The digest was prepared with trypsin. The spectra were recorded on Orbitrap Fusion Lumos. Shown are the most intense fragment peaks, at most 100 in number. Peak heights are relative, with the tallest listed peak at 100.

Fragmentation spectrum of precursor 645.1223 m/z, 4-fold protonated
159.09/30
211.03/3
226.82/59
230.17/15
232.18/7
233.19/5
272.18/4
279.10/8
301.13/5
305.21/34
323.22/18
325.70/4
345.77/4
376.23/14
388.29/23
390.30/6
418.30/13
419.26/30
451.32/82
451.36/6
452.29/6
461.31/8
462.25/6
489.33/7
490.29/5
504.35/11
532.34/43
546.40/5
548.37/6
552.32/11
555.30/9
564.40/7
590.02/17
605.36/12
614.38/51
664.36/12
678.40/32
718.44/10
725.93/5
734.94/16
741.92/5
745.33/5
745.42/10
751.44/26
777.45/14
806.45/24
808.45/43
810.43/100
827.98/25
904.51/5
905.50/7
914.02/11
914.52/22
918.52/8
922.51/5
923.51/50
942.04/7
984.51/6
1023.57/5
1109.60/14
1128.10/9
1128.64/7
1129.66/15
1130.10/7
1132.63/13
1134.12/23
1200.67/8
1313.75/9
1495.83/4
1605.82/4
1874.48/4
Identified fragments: y1 (451.32), y2 (614.38), y3 (751.44), y3++ (376.23), y5++ (462.25), y6++ (678.40), y7++ (734.94), y7+++ (490.29), y8+++ (552.32), y9+++ (590.02), y10++ (942.04), y11++ (1023.57), b1 (419.26), b2 (532.34), b4 (810.43), b5 (923.51), b6 (1109.60), b10++ (914.02), y7-H2O++ (725.93), b5-H2O (905.50), a2 (504.35), int(YD) (279.10), int(HY) (301.13), int(LK(+304.21)) (546.40), int(K(+304.21)GD) (605.36), int(LK(+304.21)GD) (718.44), W immonium (159.09), whole tag (305.21), b10++ iso1 (914.52)
Best match: (+304.21)-NLYDIWLK(+304.21)GDHYK(+304.21)
ID confidence: secure, 99%
Modifications: a TMTpro tag on the N-terminus, a TMTpro tag on K8 and a TMTpro tag on K13 | Elemental formula: C103[13C]21H188N22[15N]6O30 | Calculated monoisotopic mass: 2576.4573 Da | Error: +1.1 ppm | Intensity explained: 58% | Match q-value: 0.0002 | Precursor neutral mass: 2576.460 Da